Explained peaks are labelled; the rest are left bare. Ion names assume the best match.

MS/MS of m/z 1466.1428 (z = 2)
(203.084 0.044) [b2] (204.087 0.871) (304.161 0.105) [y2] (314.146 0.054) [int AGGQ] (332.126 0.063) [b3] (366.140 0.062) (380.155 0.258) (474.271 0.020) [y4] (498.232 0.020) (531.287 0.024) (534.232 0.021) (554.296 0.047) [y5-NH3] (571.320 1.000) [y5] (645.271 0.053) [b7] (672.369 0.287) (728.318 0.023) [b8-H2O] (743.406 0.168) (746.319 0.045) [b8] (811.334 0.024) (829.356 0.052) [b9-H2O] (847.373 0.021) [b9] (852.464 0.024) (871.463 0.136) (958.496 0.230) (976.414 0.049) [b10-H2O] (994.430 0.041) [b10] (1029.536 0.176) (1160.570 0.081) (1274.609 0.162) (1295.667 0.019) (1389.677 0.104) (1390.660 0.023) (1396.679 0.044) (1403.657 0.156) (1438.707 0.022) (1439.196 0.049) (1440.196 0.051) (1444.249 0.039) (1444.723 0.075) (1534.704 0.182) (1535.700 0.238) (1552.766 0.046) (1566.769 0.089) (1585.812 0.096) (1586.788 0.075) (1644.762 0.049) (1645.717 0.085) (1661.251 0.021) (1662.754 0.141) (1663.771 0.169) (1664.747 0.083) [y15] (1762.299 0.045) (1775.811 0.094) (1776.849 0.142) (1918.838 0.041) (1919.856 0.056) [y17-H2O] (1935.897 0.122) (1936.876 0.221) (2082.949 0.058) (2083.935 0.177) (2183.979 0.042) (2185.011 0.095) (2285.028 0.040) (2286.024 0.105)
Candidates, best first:
- AMEAGGQTTFC[+57.0215]LQM[+15.9949]ENMASQASPGIER	45%
- AMEAGGQTTFC[+57.0215]LQMENM[+15.9949]ASQASPGIER	40%
Protein: Alpha-2-macroglobulin (DPMN_107739, A0A9D4K7I7) | Residues: 33-59 | Organism: Dreissena polymorpha | Precursor neutral mass: 2930.271 Da

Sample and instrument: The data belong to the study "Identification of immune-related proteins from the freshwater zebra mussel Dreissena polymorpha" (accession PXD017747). Sampled organism(s): Dreissena polymorpha. Enzyme used for proteolysis: trypsin. For these measurements the instrument was Q Exactive HF.